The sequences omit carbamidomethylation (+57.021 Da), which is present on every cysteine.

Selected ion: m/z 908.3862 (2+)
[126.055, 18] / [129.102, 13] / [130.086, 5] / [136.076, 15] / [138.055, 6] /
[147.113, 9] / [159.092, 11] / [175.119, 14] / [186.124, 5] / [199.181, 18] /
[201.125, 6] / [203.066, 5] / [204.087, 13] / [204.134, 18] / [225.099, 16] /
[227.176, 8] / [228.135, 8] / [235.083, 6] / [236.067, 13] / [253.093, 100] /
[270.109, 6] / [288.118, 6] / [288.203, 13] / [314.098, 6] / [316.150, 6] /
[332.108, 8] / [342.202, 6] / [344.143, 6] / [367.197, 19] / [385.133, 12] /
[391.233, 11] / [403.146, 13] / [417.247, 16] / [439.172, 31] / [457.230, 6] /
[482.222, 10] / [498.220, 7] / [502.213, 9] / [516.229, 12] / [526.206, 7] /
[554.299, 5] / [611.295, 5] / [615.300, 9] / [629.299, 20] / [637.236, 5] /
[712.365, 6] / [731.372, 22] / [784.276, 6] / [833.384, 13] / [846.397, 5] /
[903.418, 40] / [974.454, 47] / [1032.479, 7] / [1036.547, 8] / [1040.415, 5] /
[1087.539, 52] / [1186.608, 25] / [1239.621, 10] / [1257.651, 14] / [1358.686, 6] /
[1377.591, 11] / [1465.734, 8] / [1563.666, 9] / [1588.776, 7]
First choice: DHWSEEAQGFFDYGK (0.99)
PTMs: none
Monoisotopic mass: 1814.7536 Da
Error: +2.3 ppm
Bond coverage: 11 of 14
Organism: Caenorhabditis elegans
Precursor neutral mass: 1814.758 Da
Interpreted peaks: [(253.093, "b2+"), (439.172, "b3+"), (629.299, "y5+"), (367.197, "y3+"), (204.134, "y2+"), (225.099, "a2+"), (136.076, "immonium Y"), (129.102, "y1-H2O+"), (833.384, "y7+"), (1377.591, "y12+"), (159.092, "immonium W"), (482.222, "y4+"), (1563.666, "y13+"), (147.113, "y1+"), (1032.479, "y9+"), (526.206, "b4+"), (235.083, "b2-H2O+"), (637.236, "b5-H2O+"), (130.086, "y1-NH3+"), (1040.415, "b9+"), (186.124, "y2-H2O+")]

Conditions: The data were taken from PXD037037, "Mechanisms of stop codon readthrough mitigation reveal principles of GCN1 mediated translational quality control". Organisms in this study: Caenorhabditis elegans and Homo sapiens. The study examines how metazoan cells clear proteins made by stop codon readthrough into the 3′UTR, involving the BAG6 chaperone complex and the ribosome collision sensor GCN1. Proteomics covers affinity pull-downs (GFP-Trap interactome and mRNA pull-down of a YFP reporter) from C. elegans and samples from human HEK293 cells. Digestion of the proteins employed trypsin. Measured on Q Exactive HF (HCD).